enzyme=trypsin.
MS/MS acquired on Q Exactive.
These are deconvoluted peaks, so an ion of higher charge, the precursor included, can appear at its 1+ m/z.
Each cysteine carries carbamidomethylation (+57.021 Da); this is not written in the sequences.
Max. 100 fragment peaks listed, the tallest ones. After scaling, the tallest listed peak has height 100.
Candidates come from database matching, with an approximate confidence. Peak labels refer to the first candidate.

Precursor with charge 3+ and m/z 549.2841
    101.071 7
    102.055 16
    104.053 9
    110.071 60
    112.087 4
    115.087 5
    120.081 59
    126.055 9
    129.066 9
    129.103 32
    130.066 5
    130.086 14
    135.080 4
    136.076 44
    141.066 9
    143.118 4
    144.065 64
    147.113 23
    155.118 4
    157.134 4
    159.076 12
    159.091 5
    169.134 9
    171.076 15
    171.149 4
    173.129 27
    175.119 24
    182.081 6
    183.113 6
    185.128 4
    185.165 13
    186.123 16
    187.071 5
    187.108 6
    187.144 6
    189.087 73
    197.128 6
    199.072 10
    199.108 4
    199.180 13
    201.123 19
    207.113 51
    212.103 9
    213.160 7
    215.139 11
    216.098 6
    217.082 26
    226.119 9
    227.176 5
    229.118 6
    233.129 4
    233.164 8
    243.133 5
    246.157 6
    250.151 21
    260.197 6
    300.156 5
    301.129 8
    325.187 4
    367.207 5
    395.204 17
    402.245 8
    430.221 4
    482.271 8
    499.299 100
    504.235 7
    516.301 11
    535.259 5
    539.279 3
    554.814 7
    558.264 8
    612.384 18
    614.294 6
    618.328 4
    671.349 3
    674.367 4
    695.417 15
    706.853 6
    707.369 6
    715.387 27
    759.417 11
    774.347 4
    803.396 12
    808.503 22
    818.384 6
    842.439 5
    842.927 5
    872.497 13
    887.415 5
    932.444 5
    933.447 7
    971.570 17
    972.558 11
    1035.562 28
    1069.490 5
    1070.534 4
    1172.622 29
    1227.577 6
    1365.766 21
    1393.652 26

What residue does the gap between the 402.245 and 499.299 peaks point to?
With a residue mass of 97.053, proline (P) matches the gap of 97.054.

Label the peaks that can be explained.
175.119 -> y1 +R, 402.245 -> y3 +QV, 499.299 -> y4 +P, 250.151 -> y4²⁺, 612.384 -> y5 +L, 759.417 -> y6 +M[Oxidation], 872.497 -> y7 +L, 1035.562 -> y8 +Y, 1172.622 -> y9 +H, 715.387 -> y12²⁺ +GSI, 217.082 -> b2 +DT, 774.347 -> b7, 887.415 -> b8 +L, 482.271 -> y4-NH3, 695.417 -> y6-CH4SO, 808.503 -> y7-CH4SO, 971.570 -> y8-CH4SO, 1365.766 -> y12-CH4SO, 199.072 -> b2-H2O, 189.087 -> a2, 325.187 -> internal-PQV, 395.204 -> internal-GSIH, 101.071 -> Imm-Q, 104.053 -> Imm-M, 110.071 -> Imm-H, 112.087 -> Imm-R-NH3, 136.076 -> Imm-Y

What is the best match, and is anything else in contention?
DTGSIHYLM[Oxidation]LPQVR
Reliability: 99%